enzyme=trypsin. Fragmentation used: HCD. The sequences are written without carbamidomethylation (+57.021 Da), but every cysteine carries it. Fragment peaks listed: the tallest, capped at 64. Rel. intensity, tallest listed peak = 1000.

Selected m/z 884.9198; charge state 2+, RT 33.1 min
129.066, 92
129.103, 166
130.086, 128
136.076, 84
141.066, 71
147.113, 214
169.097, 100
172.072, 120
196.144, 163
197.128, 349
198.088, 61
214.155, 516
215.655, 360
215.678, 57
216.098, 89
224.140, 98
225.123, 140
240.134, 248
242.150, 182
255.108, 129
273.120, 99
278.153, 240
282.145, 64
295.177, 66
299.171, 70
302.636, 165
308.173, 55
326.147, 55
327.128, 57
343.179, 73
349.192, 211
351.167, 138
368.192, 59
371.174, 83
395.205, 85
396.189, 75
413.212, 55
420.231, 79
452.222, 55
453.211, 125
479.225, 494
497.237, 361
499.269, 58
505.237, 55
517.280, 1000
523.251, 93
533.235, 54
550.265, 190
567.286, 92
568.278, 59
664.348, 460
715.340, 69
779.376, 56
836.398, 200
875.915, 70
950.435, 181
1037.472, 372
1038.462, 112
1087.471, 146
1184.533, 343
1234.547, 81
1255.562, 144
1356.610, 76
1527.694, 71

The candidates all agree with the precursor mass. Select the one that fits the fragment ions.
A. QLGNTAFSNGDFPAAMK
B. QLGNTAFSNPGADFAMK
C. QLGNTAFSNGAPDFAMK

QLGNTAFSNGDFPAAMK, choice A.

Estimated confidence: 0.99
Fragment annotation: {"129.103": "y1-H2O", "130.086": "y1-NH3", "147.113": "y1", "169.097": "internal PA", "172.072": "internal GN", "198.088": "internal NT-H2O", "214.155": "a2", "216.098": "internal NT", "224.140": "b2-H2O", "225.123": "b2-NH3", "240.134": "internal PAA", "242.150": "b2", "255.108": "internal GNT-H2O", "273.120": "internal GNT", "278.153": "y2", "282.145": "b3-NH3", "299.171": "b3", "349.192": "y3", "371.174": "internal PAAM", "395.205": "b4-H2O", "396.189": "b4-NH3", "413.212": "b4", "420.231": "y4", "497.237": "b5-NH3", "517.280": "y5", "567.286": "b6-H2O", "568.278": "b6-NH3", "664.348": "y6", "715.340": "b7-NH3", "779.376": "y7", "836.398": "y8", "875.915": "prec-H2O(2+)", "950.435": "y9", "1037.472": "y10", "1087.471": "b11-H2O", "1184.533": "y11", "1234.547": "b12-H2O", "1255.562": "y12", "1356.610": "y13", "1527.694": "y15"}